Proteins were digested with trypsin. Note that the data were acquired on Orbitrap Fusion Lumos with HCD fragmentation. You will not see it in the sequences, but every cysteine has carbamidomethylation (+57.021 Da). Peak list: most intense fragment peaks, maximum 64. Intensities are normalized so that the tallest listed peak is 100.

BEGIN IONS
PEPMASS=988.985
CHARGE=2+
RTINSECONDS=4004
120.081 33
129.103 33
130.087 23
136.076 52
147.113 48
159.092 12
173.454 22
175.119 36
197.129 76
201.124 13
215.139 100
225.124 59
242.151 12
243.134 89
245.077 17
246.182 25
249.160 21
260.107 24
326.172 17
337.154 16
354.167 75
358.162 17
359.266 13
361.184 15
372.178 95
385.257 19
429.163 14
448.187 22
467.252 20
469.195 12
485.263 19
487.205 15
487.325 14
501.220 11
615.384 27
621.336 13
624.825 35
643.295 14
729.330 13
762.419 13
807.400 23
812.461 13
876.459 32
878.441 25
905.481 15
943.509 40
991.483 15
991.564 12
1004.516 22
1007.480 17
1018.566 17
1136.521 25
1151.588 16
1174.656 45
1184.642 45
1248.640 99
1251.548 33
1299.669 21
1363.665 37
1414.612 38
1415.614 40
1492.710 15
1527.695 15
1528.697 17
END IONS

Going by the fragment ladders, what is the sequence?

From precursor m/z 988.985 and charge 2+, the neutral mass comes to 1975.955 Da.

With water plus a proton (19.018) as the starting point, the y ladder from the C-terminus reads:
y1 147.113: +128.095 = K
y2 246.182: +99.069 = V
y3 359.266: +113.084 = L/I
y4 487.325: +128.059 = Q
y(n) 615.384: +128.059 = a gap that fits Q, or A + G (order open)
y(n) 762.419: +147.035 = M(+15.99)
y(n) 876.459: +114.040 = N
y(n) 1004.516: +128.057 = Q
y(n) 1151.588: +147.072 = F
y(n) 1248.640: +97.052 = P
y(n) 1363.665: +115.025 = D
y(n) 1492.710: +129.045 = E
Subtract the last y ion from the whole peptide (MH+): 484.25 = residues not identified by this step

b series, N-terminal end first, starting from the mass of a proton (1.007):
b2 243.134: +242.127 = a gap that fits E + L/I, or K + N (order open)
b3 372.178: +129.044 = E
b4 485.263: +113.085 = L/I
b6 729.330: +244.067 = a gap that fits D + E (order open)

That gives (242.127 Da)ELEDPFQNM[Oxidation](128.059 Da)QLVK; these steps do not settle the rest. L stands for leucine or isoleucine, which have the same mass.

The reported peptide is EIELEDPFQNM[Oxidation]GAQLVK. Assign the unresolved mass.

EI weighs 242.127, for the gap of 242.127.
GA weighs 128.059, for the gap of 128.059.
The peptide's calculated mass is 1975.956 Da.

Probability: 99%
Matched peaks: 120.081: Imm-F; 129.103: y1-H2O; 130.087: y1-NH3; 147.113: y1; 215.139: a2; 225.124: b2-H2O; 242.151: int(QL); 243.134: b2; 245.077: int(ED); 246.182: y2; 354.167: b3-H2O; 358.162: int(LED); 359.266: y3; 372.178: b3; 467.252: b4-H2O; 485.263: b4; 487.205: int(ELED); 487.325: y4; 615.384: y6; 624.825: y11^2; 729.330: b6; 762.419: y7; 812.461: y8-CH4SO; 876.459: y8; 1004.516: y9; 1151.588: y10; 1184.642: y11-CH4SO; 1248.640: y11; 1299.669: y12-CH4SO; 1363.665: y12; 1492.710: y13